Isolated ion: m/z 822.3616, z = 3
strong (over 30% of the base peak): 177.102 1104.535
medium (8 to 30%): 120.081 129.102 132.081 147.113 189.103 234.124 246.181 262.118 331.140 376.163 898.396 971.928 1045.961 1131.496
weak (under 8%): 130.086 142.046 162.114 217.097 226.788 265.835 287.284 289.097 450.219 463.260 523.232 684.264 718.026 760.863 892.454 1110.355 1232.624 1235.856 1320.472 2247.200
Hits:
1. (cam)-FGNFFC(cam)DC(cam)GAKPDSSC(cam)QALVK [70%]
Fragment assignments:
* 177.10 = a1
* 1104.54 = y10
* 262.12 = b2
* 129.10 = y1-H2O
* 120.08 = imm. F
* 376.16 = b3
* 234.12 = a2
* 971.93 = y17²⁺
* 898.40 = y16²⁺
* 147.11 = y1
* 246.18 = y2
* 760.86 = y14²⁺
* 892.45 = y8
* 289.10 = int(C(cam)Q)
* 1232.62 = y11
* 523.23 = b4
* 130.09 = y1-NH3

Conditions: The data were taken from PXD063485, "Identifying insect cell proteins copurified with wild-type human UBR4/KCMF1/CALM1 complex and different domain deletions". The sample comes from Trichoplusia ni. Recorded for this sample: strain: High Five cells; material: purified recombinant human UBR4/KCMF1/CALM1 complex with copurified insect proteins; extract: HisTrap affinity and size-exclusion purification. The proteins were cleaved with trypsin. Acquired on Orbitrap Exploris 480 with HCD.